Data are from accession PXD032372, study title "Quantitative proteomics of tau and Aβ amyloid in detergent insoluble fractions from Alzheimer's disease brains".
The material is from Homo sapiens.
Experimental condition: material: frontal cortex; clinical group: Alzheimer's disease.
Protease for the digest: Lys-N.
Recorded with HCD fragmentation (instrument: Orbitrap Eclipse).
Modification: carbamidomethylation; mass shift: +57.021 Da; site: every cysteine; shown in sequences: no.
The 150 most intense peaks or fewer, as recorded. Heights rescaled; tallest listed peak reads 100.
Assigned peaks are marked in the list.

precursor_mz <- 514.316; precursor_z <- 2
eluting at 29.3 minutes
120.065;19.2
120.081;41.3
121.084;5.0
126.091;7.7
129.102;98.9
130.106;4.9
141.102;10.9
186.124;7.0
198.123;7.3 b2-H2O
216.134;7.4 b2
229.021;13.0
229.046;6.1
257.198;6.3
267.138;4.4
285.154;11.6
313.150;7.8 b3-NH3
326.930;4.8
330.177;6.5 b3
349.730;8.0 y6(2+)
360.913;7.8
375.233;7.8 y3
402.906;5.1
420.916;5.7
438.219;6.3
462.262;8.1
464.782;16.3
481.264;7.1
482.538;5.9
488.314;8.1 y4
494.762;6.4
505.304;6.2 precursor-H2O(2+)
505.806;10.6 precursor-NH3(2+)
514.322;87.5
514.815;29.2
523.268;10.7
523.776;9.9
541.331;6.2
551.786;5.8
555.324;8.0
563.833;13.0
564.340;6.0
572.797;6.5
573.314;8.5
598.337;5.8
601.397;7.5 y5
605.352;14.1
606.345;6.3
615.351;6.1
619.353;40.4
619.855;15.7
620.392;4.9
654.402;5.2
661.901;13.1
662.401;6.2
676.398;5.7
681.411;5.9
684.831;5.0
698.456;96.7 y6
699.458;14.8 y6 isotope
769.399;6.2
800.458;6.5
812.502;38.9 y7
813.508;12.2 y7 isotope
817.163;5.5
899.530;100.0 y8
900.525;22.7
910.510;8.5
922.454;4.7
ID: KSNPIIRTV [99%]
Modifications: none; Elemental formula: C45H82N14O13; Share of listed intensity explained: 33%; Protein's organism: Homo sapiens; Observed mass: 1026.617 Da; Order taken from the database: R7-V9